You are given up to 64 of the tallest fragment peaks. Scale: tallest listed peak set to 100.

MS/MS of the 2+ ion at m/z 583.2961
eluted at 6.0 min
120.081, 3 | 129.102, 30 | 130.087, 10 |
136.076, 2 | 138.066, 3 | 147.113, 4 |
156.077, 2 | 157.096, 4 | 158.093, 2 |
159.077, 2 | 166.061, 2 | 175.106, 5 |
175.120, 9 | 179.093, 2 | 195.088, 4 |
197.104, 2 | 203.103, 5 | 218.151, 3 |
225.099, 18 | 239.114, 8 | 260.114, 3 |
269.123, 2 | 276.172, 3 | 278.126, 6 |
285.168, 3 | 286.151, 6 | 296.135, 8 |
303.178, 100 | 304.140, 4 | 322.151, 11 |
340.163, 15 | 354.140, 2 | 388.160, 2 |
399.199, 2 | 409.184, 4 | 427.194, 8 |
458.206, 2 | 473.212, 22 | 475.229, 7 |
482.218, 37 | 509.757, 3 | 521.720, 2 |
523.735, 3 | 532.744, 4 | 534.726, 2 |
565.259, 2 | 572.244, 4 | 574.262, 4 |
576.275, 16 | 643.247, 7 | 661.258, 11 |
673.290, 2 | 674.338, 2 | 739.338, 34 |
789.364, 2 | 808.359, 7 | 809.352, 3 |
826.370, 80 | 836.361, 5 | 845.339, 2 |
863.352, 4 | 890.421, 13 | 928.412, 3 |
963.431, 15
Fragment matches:
mz,ion
147.113,y1
218.151,y2
674.338,y6
789.364,y7
890.421,y8
509.757,y9(2+)
276.172,b2
129.102,y1-H2O
130.087,y1-NH3
120.081,imm(F)
Assignment: FKTDQAQEAK (good)
Formula: C50H80N14O18
Theoretical neutral mass: 1164.5775 Da
Error: +0.1 ppm
Protein: Signal recognition particle 9 kDa protein (SRP9, Q9SMU7)
Location: 51-60
Order not fixed by the main ion series: Q5-E8

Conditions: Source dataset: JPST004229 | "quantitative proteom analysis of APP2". The sample was taken from Arabidopsis thaliana. Proteins were cut into peptides with trypsin. MS instrument: Orbitrap Exploris 480 | fragmentation: HCD.